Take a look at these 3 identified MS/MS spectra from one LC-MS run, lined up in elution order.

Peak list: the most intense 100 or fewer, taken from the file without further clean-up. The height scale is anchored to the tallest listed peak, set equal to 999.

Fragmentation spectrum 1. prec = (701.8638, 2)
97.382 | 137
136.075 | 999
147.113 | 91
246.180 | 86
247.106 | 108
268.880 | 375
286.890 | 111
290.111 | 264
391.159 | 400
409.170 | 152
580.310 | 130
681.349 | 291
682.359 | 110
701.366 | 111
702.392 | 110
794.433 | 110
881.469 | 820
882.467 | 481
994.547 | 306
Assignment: GSYTISLTGNYVK (0.99)
Monoisotopic mass: 1401.7140 Da | Mass error: -0.7 ppm | Matched intensity: 80% | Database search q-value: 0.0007 | Taxon: Saccharomyces cerevisiae | Measured neutral mass: 1401.713 Da
Peaks accounted for: imm. Y = 136.075 | y1 = 147.113 | y2 = 246.180 | b3-H2O = 290.111 | b4-H2O = 391.159 | b4 = 409.170 | y5 = 580.310 | y6 = 681.349 | y7 = 794.433 | y8 = 881.469 | y8 iso1 = 882.467 | y9 = 994.547

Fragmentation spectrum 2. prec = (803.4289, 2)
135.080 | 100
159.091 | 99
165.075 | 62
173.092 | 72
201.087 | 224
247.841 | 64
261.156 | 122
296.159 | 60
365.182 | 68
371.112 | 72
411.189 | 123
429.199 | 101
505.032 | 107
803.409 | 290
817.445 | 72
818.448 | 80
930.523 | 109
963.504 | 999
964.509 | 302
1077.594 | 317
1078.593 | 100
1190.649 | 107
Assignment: EALDVFLSENLINK selected as M+1 (0.90)
Monoisotopic mass: 1603.8457 Da | Matched intensity: 38% | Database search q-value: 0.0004 | Taxon: Saccharomyces cerevisiae | Measured neutral mass: 1604.843 Da (M+1 peak)
Peaks accounted for: a2 = 173.092 | b2 = 201.087 | y2 = 261.156 | b3-H2O = 296.159 | b4-H2O = 411.189 | b4 = 429.199 | y7 = 817.445 | y7 iso1 = 818.448 | y8 = 930.523 | y9 = 1077.594 | y9 iso1 = 1078.593

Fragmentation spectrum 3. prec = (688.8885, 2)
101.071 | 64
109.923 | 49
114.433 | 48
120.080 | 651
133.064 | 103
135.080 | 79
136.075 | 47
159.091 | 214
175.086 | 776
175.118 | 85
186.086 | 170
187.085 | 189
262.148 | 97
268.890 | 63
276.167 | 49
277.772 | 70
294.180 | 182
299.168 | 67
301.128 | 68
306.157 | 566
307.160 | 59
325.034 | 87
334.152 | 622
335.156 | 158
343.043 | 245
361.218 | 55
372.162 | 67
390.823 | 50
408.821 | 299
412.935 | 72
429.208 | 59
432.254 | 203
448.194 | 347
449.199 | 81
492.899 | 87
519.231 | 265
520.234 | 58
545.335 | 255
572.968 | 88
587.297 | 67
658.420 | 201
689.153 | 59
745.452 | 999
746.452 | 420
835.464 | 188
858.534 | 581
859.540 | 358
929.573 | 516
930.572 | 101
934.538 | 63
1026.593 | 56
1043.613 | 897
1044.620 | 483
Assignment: FWNAISILAVSR (0.99)
Monoisotopic mass: 1375.7612 Da | Mass error: +0.9 ppm | Matched intensity: 74% | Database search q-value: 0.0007 | Taxon: Saccharomyces cerevisiae | Measured neutral mass: 1375.762 Da
Peaks accounted for: imm. F = 120.080 | imm. W = 159.091 | y1 = 175.118 | NA internal = 186.086 | y2 = 262.148 | NAI internal = 299.168 | WN internal = 301.128 | a2 = 306.157 | a2 iso1 = 307.160 | b2 = 334.152 | b2 iso1 = 335.156 | y3 = 361.218 | WNA internal = 372.162 | y4 = 432.254 | b3 = 448.194 | b3 iso1 = 449.199 | b4 = 519.231 | b4 iso1 = 520.234 | y5 = 545.335 | y6 = 658.420 | y7 = 745.452 | y7 iso1 = 746.452 | y8 = 858.534 | y8 iso1 = 859.540 | y9 = 929.573 | y9 iso1 = 930.572 | y10-NH3 = 1026.593 | y10 = 1043.613 | y10 iso1 = 1044.620

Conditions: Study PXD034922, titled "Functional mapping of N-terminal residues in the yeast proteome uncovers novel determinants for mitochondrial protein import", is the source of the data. Sample organism: Saccharomyces cerevisiae. Recorded for this sample: strain: BY4741; material: cells; genotype: NAT3-protein A tagged; treatment: bait Nat3p (NatB); extract: IgG affinity purification of translating ribosomes (sel-TRAP). Peptides were generated by digestion with trypsin. Setup: Q Exactive, HCD.